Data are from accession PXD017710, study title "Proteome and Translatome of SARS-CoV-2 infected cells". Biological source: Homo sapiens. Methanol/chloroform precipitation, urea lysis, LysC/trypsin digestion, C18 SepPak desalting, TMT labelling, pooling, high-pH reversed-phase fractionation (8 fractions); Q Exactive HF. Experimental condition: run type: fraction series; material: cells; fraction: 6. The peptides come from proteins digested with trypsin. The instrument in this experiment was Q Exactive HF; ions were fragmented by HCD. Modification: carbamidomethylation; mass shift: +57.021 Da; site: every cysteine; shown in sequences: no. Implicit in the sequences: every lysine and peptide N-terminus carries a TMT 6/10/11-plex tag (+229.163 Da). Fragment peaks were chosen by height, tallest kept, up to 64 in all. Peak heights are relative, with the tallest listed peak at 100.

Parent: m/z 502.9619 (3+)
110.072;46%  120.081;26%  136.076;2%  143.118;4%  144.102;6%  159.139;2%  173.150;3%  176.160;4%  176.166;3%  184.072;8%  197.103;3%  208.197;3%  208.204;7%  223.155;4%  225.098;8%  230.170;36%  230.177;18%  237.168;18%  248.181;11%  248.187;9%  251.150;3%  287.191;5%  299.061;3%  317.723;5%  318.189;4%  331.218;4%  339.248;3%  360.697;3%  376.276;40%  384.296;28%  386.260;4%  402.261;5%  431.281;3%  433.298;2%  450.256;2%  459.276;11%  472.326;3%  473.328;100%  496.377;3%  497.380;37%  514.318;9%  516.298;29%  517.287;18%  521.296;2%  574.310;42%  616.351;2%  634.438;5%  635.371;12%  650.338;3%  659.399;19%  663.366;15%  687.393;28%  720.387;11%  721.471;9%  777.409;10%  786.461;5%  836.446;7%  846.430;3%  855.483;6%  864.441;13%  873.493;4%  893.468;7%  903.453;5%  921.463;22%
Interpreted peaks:
* 376.276 = y1
* 473.328 = y2
* 237.168 = y2^2
* 331.218 = b1
* 459.276 = b2
* 516.298 = b3
* 663.366 = b4
* 720.387 = b5
* 777.409 = b6
* 864.441 = b7
* 921.463 = b8
* 846.430 = b7-H2O
* 903.453 = b8-H2O
* 431.281 = a2
* 635.371 = a4
* 836.446 = a7
* 893.468 = a8
* 120.081 = imm. F
* 230.170 = tag ion
Top hit: TQGFGGSGIPK (high, 99%)
Mods: only the fixed ones; Molecular formula: C62[13C]8H113N15[15N]2O19; Explained intensity: 48%; Bond coverage: 10 of 10; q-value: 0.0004; Protein: Kunitz-type protease inhibitor 1 (SPINT1, O43278); Position in protein: 154-164; Species: Homo sapiens; Observed mass: 1505.864 Da